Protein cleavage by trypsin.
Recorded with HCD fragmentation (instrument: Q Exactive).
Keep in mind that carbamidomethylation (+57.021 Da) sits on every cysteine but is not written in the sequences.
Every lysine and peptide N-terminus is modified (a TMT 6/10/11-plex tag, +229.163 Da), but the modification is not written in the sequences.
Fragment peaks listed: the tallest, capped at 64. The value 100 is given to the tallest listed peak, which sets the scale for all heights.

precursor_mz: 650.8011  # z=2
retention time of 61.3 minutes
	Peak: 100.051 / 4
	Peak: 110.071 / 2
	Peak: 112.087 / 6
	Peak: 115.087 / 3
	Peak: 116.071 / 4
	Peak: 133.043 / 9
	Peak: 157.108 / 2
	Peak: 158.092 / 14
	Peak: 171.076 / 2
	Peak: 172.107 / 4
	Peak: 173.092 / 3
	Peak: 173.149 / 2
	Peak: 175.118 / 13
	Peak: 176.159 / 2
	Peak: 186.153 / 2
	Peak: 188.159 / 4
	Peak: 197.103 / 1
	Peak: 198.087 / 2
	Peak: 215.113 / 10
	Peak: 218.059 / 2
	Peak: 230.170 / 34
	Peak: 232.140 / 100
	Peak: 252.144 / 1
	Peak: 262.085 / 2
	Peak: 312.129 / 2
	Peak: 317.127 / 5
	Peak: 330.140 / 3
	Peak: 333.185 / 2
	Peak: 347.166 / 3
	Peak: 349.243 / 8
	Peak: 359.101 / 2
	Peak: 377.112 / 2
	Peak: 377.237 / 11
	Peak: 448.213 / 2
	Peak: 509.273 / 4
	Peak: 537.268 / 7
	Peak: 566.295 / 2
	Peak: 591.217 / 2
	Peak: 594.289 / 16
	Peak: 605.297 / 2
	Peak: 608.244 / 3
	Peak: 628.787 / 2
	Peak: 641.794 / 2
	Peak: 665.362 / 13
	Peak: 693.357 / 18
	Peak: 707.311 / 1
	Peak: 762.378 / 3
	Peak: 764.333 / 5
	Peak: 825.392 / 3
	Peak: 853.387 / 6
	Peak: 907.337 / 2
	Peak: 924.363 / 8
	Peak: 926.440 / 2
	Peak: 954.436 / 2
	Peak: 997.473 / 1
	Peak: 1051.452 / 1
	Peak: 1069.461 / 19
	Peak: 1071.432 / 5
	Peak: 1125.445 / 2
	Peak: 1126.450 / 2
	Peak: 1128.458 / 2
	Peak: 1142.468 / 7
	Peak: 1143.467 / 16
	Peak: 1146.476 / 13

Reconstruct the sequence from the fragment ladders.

The precursor ion (m/z 650.8011, charge 2+) has a neutral mass of 1299.588 Da.

Starting from water plus a proton (19.018), the y series reads from the C-terminus:
y1 175.118: +156.100 = R
y2 232.140: +57.022 = G
y3 347.166: +115.026 = D
y4 448.213: +101.047 = T
y5 608.244: +160.031 = C(+57.02)
y6 707.311: +99.067 = V
y7 764.333: +57.022 = G
y8 924.363: +160.030 = C(+57.02)
From the final y ion to the whole peptide (MH+): 376.23 = F with the terminal +229.16

b series, N-terminal residue first, counted from a proton (1.007):
b1 377.237: +376.230 = F with the terminal +229.16
b2 537.268: +160.031 = C(+57.02)
b3 594.289: +57.021 = G
b4 693.357: +99.068 = V
b5 853.387: +160.030 = C(+57.02)
b6 954.436: +101.049 = T
b7 1069.461: +115.025 = D
Difference between MH+ less water and the last b ion: 213.12 = a gap that could be G + R, or N + V

The peptide comes out as FCGVCTDGR, calculated mass 1299.590 Da.

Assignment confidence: 99%
Identified fragments: 232.14 -> y2; 230.17 -> intact tag; 1069.46 -> b7; 693.36 -> b4; 594.29 -> b3; 158.09 -> y1-NH3; 175.12 -> y1; 665.36 -> a4; 377.24 -> b1; 215.11 -> y2-NH3; 133.04 -> imm(C(cam)); 349.24 -> a1; 924.36 -> y8; 537.27 -> b2; 853.39 -> b5; 112.09 -> imm(R-NH3); 764.33 -> y7; 317.13 -> internal CGV; 509.27 -> a2; 347.17 -> y3; 825.39 -> a5; 330.14 -> y3-NH3; 608.24 -> y5; 377.11 -> internal CTD; 218.06 -> internal CG; 591.22 -> y5-NH3; 262.09 -> internal CT; 641.79 -> prec-H2O^2; 566.30 -> a3; 448.21 -> y4; 954.44 -> b6; 907.34 -> y8-NH3; 157.11 -> y1-H2O; 926.44 -> a6; 359.10 -> internal CTD-H2O; 707.31 -> y6; 1051.45 -> b7-H2O